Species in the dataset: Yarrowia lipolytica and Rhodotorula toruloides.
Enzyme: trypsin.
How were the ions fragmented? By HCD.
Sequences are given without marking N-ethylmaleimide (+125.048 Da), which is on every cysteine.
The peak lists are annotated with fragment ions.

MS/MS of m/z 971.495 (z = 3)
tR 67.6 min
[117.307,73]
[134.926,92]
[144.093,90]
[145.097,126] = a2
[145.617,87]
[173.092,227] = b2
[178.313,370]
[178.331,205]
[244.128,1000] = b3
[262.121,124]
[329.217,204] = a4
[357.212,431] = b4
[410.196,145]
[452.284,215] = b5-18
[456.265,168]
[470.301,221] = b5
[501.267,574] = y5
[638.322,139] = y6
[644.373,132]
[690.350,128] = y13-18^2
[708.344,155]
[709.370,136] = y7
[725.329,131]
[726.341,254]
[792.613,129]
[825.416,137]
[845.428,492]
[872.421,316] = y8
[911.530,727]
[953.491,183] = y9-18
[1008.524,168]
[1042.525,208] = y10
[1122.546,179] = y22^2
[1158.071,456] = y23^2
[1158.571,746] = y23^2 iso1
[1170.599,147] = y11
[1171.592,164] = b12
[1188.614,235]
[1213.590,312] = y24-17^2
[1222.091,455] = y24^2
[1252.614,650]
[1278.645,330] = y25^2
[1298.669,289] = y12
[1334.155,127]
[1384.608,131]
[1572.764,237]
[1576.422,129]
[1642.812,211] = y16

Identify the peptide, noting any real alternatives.
TAALLQADNSSVVASSVQQAVYAHPGAEK
ID confidence: firm, 99%

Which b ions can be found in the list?
b2, b3, b4, b5 and b12.